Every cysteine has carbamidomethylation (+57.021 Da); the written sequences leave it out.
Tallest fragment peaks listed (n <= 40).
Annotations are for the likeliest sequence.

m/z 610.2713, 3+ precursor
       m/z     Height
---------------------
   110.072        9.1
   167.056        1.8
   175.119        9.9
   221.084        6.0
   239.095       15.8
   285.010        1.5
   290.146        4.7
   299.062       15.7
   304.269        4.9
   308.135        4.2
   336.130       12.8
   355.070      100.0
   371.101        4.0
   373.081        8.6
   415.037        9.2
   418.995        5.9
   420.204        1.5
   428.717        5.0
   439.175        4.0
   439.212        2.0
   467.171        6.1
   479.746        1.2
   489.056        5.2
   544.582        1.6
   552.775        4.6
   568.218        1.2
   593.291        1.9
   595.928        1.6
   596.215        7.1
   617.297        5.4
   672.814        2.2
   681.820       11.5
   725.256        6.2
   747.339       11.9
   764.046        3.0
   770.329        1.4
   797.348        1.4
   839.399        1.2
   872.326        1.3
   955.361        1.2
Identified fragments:
* 175.12 = y1 +R
* 290.15 = y2 +D
* 428.72 = y7++
* 552.78 = y9++ +FT
* 617.30 = y10++ +E
* 681.82 = y11++ +E
* 747.34 = y12++ +M
* 336.13 = b3 +(-17.03)-QSH
* 467.17 = b4 +M
* 596.22 = b5 +E
* 725.26 = b6 +E
* 872.33 = b7 +F
* 770.33 = b13++
* 839.40 = y7-NH3
* 420.20 = y7-NH3++
* 672.81 = y11-H2O++
* 955.36 = b8-H2O
* 308.14 = a3
* 439.18 = a4
* 568.22 = a5
* 110.07 = H immonium
Potential peptides:
* (-17.03)-QSHMEEFTPPSREDR | 99%
PTMs: cyclisation to pyroglutamate on the N-terminus
Molecular formula: C76H113N23O28S
Theoretical neutral mass: 1827.7846 Da
Bonds covered: 8 of 14
Protein: Pre-mRNA cleavage complex 2 protein Pcf11 (PCF11, O94913)
Protein's organism: Homo sapiens
Stretches of unproven order: Q1-H3, P9-E13

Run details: Material from Homo sapiens was analysed. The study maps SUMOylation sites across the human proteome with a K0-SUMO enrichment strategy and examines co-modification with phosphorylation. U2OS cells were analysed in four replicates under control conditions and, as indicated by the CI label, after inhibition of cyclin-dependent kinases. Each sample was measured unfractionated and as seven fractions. U2OS cells expressing lysine-deficient SUMO (K0-SUMO); SUMO-conjugated proteins purified, digested with Lys-C, SUMO-modified peptides enriched, measured unfractionated and in fractions F0-F6 on a Q Exactive HF. Sample conditions: strain: U2OS; material: cells; extract: SUMO-modified peptides enriched; method: Q Exactive HF, fractionated; fraction: fraction 1. Fragmentation was done with HCD.